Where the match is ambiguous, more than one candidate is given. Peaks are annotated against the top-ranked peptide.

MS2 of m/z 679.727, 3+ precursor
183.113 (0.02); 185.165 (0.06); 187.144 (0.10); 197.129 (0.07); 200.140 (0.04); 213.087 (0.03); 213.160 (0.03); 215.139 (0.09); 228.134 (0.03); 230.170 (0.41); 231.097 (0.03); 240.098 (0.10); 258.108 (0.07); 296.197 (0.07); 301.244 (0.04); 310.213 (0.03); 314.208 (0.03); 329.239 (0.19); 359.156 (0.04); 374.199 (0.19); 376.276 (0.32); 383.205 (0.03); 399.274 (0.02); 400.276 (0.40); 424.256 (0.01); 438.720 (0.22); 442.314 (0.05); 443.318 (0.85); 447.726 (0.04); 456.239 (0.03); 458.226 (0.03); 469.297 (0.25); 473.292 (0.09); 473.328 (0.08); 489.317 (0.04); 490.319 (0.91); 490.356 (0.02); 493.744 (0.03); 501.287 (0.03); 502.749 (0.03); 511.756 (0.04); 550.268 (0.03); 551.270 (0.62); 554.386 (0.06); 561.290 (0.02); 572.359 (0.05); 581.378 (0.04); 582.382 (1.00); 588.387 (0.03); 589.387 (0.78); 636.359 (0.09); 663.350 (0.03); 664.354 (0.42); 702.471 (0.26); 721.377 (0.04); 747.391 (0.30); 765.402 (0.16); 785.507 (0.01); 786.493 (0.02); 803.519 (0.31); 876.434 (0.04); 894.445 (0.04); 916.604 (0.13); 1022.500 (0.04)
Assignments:
376.276	y1
490.319	y2
589.387	y3
702.471	y4
803.519	y5
916.604	y6
329.239	b1
400.276	b2
551.270	b3
664.354	b4
765.402	b5
894.445	b6
1022.500	b7
473.292	y2-NH3
785.507	y5-H2O
786.493	y5-NH3
747.391	b5-H2O
876.434	b6-H2O
301.244	a1
636.359	a4
185.165	internal VL-CO
187.144	internal IT-CO
197.129	internal IT-H2O
200.140	internal QV-CO
213.087	internal TE-H2O
213.160	internal VL
215.139	internal IT
228.134	internal QV
231.097	internal TE
240.098	internal EQ-H2O
258.108	internal EQ
296.197	internal VLT-H2O
314.208	internal VLT
359.156	internal TEQ
458.226	internal TEQV
230.170	cleaved tag
Shortlist:
* (tmt)-VAC(triox)ITEQVLTLVNK(tmt): 0.90
Mods: a TMT 6/10/11-plex tag on the N-terminus, trioxidation on C3 and a TMT 6/10/11-plex tag on K14 | Elemental formula: C83[13C]8H159N19[15N]2O28S | Explained intensity: 66% | Order taken from the database: none

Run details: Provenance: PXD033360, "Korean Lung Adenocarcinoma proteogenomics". The origin of the sample is Homo sapiens. Experimental condition: material: lung tissue; clinical group: never-smoker lung adenocarcinoma without EGFR or ALK alteration; extract: tryptic peptides, high-pH reversed-phase fraction, global proteome; fraction: 24. Proteins were proteolysed with trypsin. For these measurements the instrument was Q Exactive and fragmentation was done by HCD.